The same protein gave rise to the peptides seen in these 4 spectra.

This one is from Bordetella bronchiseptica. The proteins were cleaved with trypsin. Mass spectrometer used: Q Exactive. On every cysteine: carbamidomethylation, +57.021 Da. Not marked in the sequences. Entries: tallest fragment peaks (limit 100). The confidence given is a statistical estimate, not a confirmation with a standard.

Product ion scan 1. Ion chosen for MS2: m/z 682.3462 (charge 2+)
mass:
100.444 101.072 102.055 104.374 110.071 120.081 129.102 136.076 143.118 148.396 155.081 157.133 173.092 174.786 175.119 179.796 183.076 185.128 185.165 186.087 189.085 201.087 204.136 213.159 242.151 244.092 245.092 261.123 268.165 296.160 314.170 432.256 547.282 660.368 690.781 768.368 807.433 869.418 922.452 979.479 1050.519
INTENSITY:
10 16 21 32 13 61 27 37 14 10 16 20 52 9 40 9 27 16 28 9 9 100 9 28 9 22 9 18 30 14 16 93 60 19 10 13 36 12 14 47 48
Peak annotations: 175.119 -> y1, 432.256 -> y4, 547.282 -> y5, 660.368 -> y6, 807.433 -> y7, 922.452 -> y8, 979.479 -> y9, 1050.519 -> y10, 201.087 -> b2, 314.170 -> b3, 183.076 -> b2-H2O, 296.160 -> b3-H2O, 102.055 -> a1, 173.092 -> a2, 157.133 -> internal-AI-CO, 185.128 -> internal-AI, 242.151 -> internal-IAG, 244.092 -> internal-AGD, 120.081 -> imm. F
Leading candidate: EAIAGDFLDGLSR, probability 99%

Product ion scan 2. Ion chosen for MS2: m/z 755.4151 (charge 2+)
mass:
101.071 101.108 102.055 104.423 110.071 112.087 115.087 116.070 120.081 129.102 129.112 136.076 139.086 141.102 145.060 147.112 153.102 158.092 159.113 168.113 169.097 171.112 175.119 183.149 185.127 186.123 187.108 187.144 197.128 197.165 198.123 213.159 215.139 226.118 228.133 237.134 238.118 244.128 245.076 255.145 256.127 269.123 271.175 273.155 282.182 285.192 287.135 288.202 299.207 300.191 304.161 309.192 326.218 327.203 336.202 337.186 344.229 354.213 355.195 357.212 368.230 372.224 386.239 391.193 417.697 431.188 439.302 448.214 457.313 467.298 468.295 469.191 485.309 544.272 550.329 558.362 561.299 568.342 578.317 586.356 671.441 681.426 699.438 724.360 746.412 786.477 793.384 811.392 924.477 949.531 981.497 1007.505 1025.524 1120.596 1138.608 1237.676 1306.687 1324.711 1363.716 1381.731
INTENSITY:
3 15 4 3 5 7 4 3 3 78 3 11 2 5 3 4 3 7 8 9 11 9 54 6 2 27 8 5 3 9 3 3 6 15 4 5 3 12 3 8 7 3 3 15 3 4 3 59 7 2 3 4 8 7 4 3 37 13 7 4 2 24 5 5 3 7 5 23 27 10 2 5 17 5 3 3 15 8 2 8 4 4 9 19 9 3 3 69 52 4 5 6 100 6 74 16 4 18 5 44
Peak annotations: 175.119 -> y1, 304.161 -> y2, 391.193 -> y3, 448.214 -> y4, 561.299 -> y5, 724.360 -> y6, 811.392 -> y7, 924.477 -> y8, 1025.524 -> y9, 1138.608 -> y10, 1237.676 -> y11, 1324.711 -> y12, 1381.731 -> y13, 186.123 -> b2, 273.155 -> b3, 372.224 -> b4, 485.309 -> b5, 586.356 -> b6, 699.438 -> b7, 786.477 -> b8, 949.531 -> b9, 158.092 -> y1-NH3, 287.135 -> y2-NH3, 431.188 -> y4-NH3, 544.272 -> y5-NH3, 793.384 -> y7-H2O, 1007.505 -> y9-H2O, 1120.596 -> y10-H2O, 1306.687 -> y12-H2O, 1363.716 -> y13-H2O, 168.113 -> b2-H2O, 169.097 -> b2-NH3, 255.145 -> b3-H2O, 256.127 -> b3-NH3, 354.213 -> b4-H2O, 355.195 -> b4-NH3, 467.298 -> b5-H2O, 568.342 -> b6-H2O, 681.426 -> b7-H2O, 101.108 -> a1, 344.229 -> a4, 457.313 -> a5, 558.362 -> a6, 671.441 -> a7, 746.412 -> precursor-H2O^2, 145.060 -> internal-GS, 159.113 -> internal-SV-CO, 171.112 -> internal-LG, 187.108 -> internal-SV, 187.144 -> internal-LT-CO, 197.128 -> internal-LT-H2O, 213.159 -> internal-VL, 215.139 -> internal-LT, 226.118 -> internal-GSV-H2O, 244.128 -> internal-GSV, 282.182 -> internal-SVL-H2O, 300.191 -> internal-SVL, 357.212 -> internal-GSVL, 102.055 -> imm. E, 112.087 -> imm. R-NH3, 129.112 -> imm. R, 136.076 -> imm. Y
Leading candidate: KGSVLTLSYLGSER, probability 99%

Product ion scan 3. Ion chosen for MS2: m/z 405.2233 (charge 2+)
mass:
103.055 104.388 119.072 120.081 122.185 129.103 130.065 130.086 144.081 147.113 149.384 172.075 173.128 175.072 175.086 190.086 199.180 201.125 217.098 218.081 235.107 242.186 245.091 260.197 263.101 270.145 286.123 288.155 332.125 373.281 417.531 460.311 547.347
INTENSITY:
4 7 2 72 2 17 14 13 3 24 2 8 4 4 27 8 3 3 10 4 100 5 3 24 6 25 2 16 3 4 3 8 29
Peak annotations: 147.113 -> y1, 260.197 -> y2, 373.281 -> y3, 460.311 -> y4, 547.347 -> y5, 263.101 -> b2, 129.103 -> y1-H2O, 130.086 -> y1-NH3, 242.186 -> y2-H2O, 245.091 -> b2-H2O, 332.125 -> b3-H2O, 235.107 -> a2, 173.128 -> internal-SI-CO, 175.072 -> internal-SS, 201.125 -> internal-SI, 270.145 -> internal-SSI-H2O, 288.155 -> internal-SSI, 120.081 -> imm. F
Leading candidate: DFSSILK, probability 99%

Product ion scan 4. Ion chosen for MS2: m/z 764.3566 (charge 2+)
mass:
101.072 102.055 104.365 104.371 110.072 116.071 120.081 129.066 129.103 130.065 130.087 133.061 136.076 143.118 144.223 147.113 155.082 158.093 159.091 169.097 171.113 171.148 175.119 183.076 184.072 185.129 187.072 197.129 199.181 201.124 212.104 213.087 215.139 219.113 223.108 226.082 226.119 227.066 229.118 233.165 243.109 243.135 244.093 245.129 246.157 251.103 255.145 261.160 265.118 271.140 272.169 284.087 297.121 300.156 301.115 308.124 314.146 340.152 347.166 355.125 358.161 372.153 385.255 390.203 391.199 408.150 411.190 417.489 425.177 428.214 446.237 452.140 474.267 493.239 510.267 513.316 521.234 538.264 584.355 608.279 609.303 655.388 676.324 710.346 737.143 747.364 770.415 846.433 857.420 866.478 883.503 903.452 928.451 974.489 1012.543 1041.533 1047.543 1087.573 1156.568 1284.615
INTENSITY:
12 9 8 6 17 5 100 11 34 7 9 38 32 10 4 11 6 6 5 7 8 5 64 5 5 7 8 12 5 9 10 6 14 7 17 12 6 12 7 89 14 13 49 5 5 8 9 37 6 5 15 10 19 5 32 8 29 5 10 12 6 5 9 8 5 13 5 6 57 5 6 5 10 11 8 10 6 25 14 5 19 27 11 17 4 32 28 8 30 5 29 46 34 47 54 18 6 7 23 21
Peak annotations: 175.119 -> y1, 347.166 -> y3, 446.237 -> y4, 609.303 -> y5, 710.346 -> y6, 857.420 -> y7, 928.451 -> y8, 1041.533 -> y9, 1156.568 -> y10, 1284.615 -> y12, 244.093 -> b2, 301.115 -> b3, 372.153 -> b4, 158.093 -> y1-NH3, 226.082 -> b2-H2O, 227.066 -> b2-NH3, 284.087 -> b3-NH3, 355.125 -> b4-NH3, 300.156 -> internal-ADL, 101.072 -> imm. Q, 120.081 -> imm. F, 136.076 -> imm. Y
Leading candidate: DQGADLAFTYVGDR, probability 99%

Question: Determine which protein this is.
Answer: Enoyl-[acyl-carrier-protein] reductase [NADH] (fabI, A0ABR4RI26).

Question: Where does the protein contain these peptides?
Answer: DQGADLAFTYVGDR (30-43), EAIAGDFLDGLSR (98-110), KGSVLTLSYLGSER (139-152), DFSSILK (203-209).

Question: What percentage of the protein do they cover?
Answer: That is 48 of 261 residues, so 18%.